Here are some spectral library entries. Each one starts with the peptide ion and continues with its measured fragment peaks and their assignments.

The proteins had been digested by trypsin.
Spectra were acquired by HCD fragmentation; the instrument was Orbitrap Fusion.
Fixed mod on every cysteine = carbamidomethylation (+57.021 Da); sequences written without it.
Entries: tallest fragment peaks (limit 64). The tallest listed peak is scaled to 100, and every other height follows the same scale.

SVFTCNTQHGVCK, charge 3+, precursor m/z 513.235
    159.113:100.00% = a2
    515.330:66.36%
    147.113:23.38% = y1
    187.108:22.09% = b2
    221.129:21.72%
    185.165:21.25%
    136.076:20.53%
    307.144:17.97% = y2
    175.119:17.25%
    201.123:17.13%
    143.118:16.72%
    676.297:15.41% = y11^2
    199.181:15.36%
    130.086:14.65% = y1-NH3
    157.134:14.33%
    602.764:14.07% = y10^2
    600.292:13.72% = y5
    463.234:12.48% = y4
    552.240:11.54% = y9^2
    215.139:11.29%
    213.160:11.19%
    173.129:10.69%
    187.144:10.10%
    249.124:9.28%
    442.277:9.08%
    228.134:9.01%
    171.113:8.84%
    185.128:8.84%
    176.107:8.62%
    943.439:8.39% = y8
    242.150:8.36%
    1103.470:8.10% = y9
    678.303:7.84%
    197.129:7.82%
    183.113:7.63%
    133.043:6.57% = Imm-C(cam)
    200.139:6.54%
    173.092:6.32%
    260.197:6.27%
    227.175:6.26%
    829.399:5.88% = y7
    856.488:5.86%
    604.770:5.85%
    229.118:5.82%
    541.346:5.60%
    133.086:5.48%
    145.097:5.26%
    183.149:5.21%
    315.669:5.19%
    262.086:5.13%
    152.071:5.01%
    243.134:5.00%
    288.203:4.86%
    155.082:4.75%
    543.727:4.67% = y9-NH3^2
    244.166:4.65%
    219.150:4.63%
    249.160:4.63%
    157.097:4.57%
    685.399:4.43%
    283.144:4.34%
    211.144:4.28%
    693.357:4.25%
    141.102:4.17%
Estimated probability: 0.99

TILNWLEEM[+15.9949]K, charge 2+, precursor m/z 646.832
    136.075:100.00%
    187.144:84.81% = a2
    120.080:78.81%
    173.460:65.28%
    199.180:59.18%
    215.138:48.85% = b2
    129.102:46.83% = y1-H2O
    853.428:37.08%
    233.164:35.94%
    147.112:35.16% = y1
    126.091:33.67%
    328.186:32.47%
    215.102:32.15%
    187.107:31.76%
    201.123:30.81%
    159.091:27.95% = Imm-W
    1037.513:26.27%
    175.119:24.21%
    157.133:24.04%
    228.134:23.83%
    697.363:23.51%
    1078.526:22.11% = y8
    740.349:22.06%
    227.175:21.44%
    965.441:18.52% = y7
    811.432:18.21%
    173.128:17.63%
    939.491:17.54%
    661.343:17.52%
    130.086:17.50% = y1-NH3
    1067.550:17.27%
    213.159:16.96%
    985.567:16.94%
    261.159:16.41%
    283.143:15.54%
    183.149:15.19%
    185.164:14.84%
    249.160:14.23%
    966.504:14.12%
    185.128:13.43%
    260.197:13.34%
    525.274:13.24%
    183.112:12.94%
    277.118:12.65% = y2-NH3
    327.129:12.65%
    757.456:12.61%
    227.102:12.26%
    1014.525:11.52% = y8-CH4SO
    143.117:11.43%
    211.144:11.41%
    294.180:11.36%
    348.191:11.27%
    665.316:10.85% = y5
    218.149:10.69%
    159.113:10.61%
    294.147:10.45% = y2
    189.086:10.05%
    1050.526:10.02%
    207.113:9.94%
    229.117:9.92%
    254.150:9.88%
    311.139:9.81%
    169.133:9.77%
    171.112:9.74%
Estimated probability: 0.99

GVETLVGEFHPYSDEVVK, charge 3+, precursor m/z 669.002
    642.417:100.00%
    741.485:86.77%
    936.465:81.30% = y8
    753.366:57.62% = y13^2
    703.832:52.20% = y12^2
    571.380:49.27%
    969.596:39.94%
    173.463:39.72%
    461.166:36.33%
    854.569:32.37%
    279.096:28.39%
    157.096:27.76% = b2
    706.340:24.23%
    466.182:21.61%
    925.453:21.58% = y16^2 M+1
    482.260:21.51% = b5-H2O
    810.409:21.34% = y14^2 M+1
    755.875:21.01%
    860.431:20.64% = y15^2
    940.478:19.93%
    369.176:19.69% = b4-H2O
    286.139:19.37% = b3
    809.908:18.95% = y14^2
    201.086:18.90%
    361.243:18.35%
    755.373:18.33%
    757.403:18.04%
    387.186:16.66% = b4
    246.180:16.42% = y2
    201.122:15.81%
    229.117:15.72%
    213.086:15.67%
    570.265:15.37%
    471.197:15.09% = int(GEFH)
    924.950:15.09% = y16^2
    927.461:14.79%
    1133.662:14.18%
    173.091:14.07%
    598.391:13.96%
    215.138:13.61%
    916.451:13.44%
    862.438:13.38%
    1073.522:13.32% = y9
    248.159:12.62%
    326.170:12.15%
    1132.656:12.07%
    185.164:11.74%
    746.501:11.73%
    857.438:11.66%
    183.076:11.04%
    542.270:11.04%
    1103.543:10.96%
    474.292:10.90% = y4
    647.434:10.58%
    249.071:10.58%
    173.127:10.49% = y3^2
    1052.570:10.47%
    574.248:10.03%
    231.096:9.80%
    812.413:9.75%
    187.143:9.74%
    242.149:9.74%
    1161.480:9.64%
    285.133:9.63%
Estimated probability: 0.99

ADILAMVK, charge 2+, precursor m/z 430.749
    120.081:100.00%
    136.076:99.90%
    187.144:73.78%
    193.097:58.79%
    642.429:47.12%
    147.113:43.60% = y1
    129.102:42.58% = y1-H2O
    561.343:37.94% = y5
    448.259:33.72% = y4
    185.165:33.47%
    215.139:31.32%
    130.086:28.25% = y1-NH3
    175.119:26.61%
    141.066:24.61%
    201.123:23.33%
    185.128:22.84%
    126.091:22.22%
    635.395:20.90%
    199.180:20.10%
    98.984:19.85%
    246.181:19.76% = y2
    110.071:17.52%
    260.197:17.09%
    674.426:16.54% = y6
    187.071:16.48% = b2
    316.168:16.33%
    143.118:15.09%
    157.133:14.59%
    191.081:14.44%
    159.076:13.92% = a2
    359.028:13.53%
    159.092:13.17%
    298.212:12.99%
    472.324:12.82%
    173.463:12.62%
    245.186:12.32%
    262.119:12.30%
    166.086:11.92%
    571.392:11.51%
    213.159:11.31%
    141.102:11.08%
    197.128:10.27%
    177.102:10.21%
    98.096:10.16%
    377.221:10.16% = y3
    173.128:9.73%
    227.175:9.58%
    208.953:8.83%
    634.391:8.14%
    300.155:8.11% = b3
    261.157:8.06%
    789.452:7.95% = y7
    615.381:7.80%
    204.134:7.78%
    401.287:7.65%
    375.203:7.17%
    254.150:7.12%
    310.176:6.79%
    219.134:6.74%
    341.018:6.74%
    101.071:6.73%
    413.240:6.73% = b4
    133.086:6.56%
    253.129:6.45%
Estimated probability: 0.99